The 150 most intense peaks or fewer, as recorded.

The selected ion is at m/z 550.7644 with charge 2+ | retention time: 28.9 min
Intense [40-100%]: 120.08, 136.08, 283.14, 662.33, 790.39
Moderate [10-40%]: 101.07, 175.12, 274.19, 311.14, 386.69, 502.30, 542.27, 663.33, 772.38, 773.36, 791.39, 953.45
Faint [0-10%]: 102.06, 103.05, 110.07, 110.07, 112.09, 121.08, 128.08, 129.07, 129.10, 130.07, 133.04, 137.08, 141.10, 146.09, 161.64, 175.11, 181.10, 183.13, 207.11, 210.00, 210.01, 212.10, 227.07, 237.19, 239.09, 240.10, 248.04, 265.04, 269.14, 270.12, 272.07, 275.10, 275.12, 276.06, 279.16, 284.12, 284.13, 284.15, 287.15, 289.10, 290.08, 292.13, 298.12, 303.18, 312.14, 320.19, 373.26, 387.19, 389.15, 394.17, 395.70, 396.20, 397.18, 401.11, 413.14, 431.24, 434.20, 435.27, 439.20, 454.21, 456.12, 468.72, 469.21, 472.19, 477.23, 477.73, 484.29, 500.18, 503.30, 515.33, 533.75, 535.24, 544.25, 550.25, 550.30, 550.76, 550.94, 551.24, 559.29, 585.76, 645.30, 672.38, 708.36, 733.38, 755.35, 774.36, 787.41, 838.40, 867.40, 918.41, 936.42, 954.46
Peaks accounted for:
mz,ion
175.12,y1
274.19,y2
373.26,y3
502.30,y4
662.33,y5
790.39,y6
395.70,y6 2+
953.45,y7
477.23,y7 2+
311.14,b2
439.20,b3
484.29,y4-H2O
645.30,y5-NH3
772.38,y6-H2O
773.36,y6-NH3
386.69,y6-H2O 2+
936.42,y7-NH3
468.72,y7-NH3 2+
283.14,a2
550.76,precursor 2+
272.07,internal C[+57.0215]E-H2O
289.10,internal QC[+57.0215]
290.08,internal C[+57.0215]E
292.13,internal YQ
389.15,internal C[+57.0215]EV
101.07,immonium Q
102.06,immonium E
112.09,immonium R-NH3
120.08,immonium F
133.04,immonium C(cam)
136.08,immonium Y
121.08,immonium F iso1
137.08,immonium Y iso1
284.15,a2 iso1
312.14,b2 iso1
387.19,y6-H2O 2+ iso1
396.20,y6 2+ iso1
469.21,y7-NH3 2+ iso1
477.73,y7 2+ iso1
503.30,y4 iso1
663.33,y5 iso1
774.36,y6-NH3 iso1
791.39,y6 iso1
954.46,y7 iso1
Ranked matches:
- FYQC[+57.0215]EVVR - 0.99
Precursor error: +2.0 ppm; Bonds covered: 7 of 7; Protein match: Lysine-specific demethylase 4A (KDM4A, O75164); Location: 914-921; Taxon: Homo sapiens; Neutral mass: 1099.514 Da

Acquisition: Organism: Homo sapiens. Recorded for this sample: strain: U2OS; material: cells; method: Q Exactive HF; fraction: F2. The protein sample was treated with trypsin for digestion. The experiment used HCD for fragmentation.